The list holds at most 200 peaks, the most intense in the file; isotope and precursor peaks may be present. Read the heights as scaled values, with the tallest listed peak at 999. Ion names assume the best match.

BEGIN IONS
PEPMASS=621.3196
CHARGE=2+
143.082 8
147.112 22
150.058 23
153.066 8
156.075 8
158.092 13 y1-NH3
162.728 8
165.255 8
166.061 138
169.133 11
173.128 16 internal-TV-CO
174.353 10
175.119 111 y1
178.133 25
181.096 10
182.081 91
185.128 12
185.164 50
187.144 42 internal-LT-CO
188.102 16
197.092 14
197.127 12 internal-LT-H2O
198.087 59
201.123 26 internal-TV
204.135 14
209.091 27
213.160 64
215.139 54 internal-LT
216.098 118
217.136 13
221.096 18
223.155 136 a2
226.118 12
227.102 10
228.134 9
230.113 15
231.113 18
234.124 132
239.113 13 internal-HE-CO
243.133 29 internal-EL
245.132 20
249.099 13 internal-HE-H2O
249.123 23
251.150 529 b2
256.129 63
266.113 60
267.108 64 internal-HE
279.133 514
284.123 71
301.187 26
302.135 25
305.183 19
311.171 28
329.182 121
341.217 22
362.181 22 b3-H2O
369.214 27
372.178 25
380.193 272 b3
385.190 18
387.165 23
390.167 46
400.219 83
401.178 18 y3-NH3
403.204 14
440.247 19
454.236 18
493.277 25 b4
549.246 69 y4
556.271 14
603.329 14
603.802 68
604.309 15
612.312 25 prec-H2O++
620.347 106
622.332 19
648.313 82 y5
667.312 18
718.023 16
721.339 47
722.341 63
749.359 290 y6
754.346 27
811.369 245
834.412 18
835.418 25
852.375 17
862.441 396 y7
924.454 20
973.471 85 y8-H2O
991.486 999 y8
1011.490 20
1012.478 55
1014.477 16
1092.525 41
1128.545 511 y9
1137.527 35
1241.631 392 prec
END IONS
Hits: {"LHELTVMQDR": "near certain, 99%"}
Calculated mass: 1240.6234 Da; Intensity explained: 58%; From protein: Kinesin-1 heavy chain (KIF5B, P33176); Location: 765-774; Neutral mass: 1240.625 Da

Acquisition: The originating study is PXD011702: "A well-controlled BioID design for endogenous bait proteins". In terms of species, the sample is from Homo sapiens. Conditions of this sample: strain: HCT116; material: cells; treatment: doxorubicin and biotin; dose: doxorubicin 1 µM; biotin 50 µM; time: 24 h; medium: McCoy's 5A with dialyzed FBS; extract: streptavidin enrichment of biotinylated proteins. Proteins were digested with trypsin. Instrument used: Q Exactive. The software merged each recognised isotope cluster into one peak at charge 1.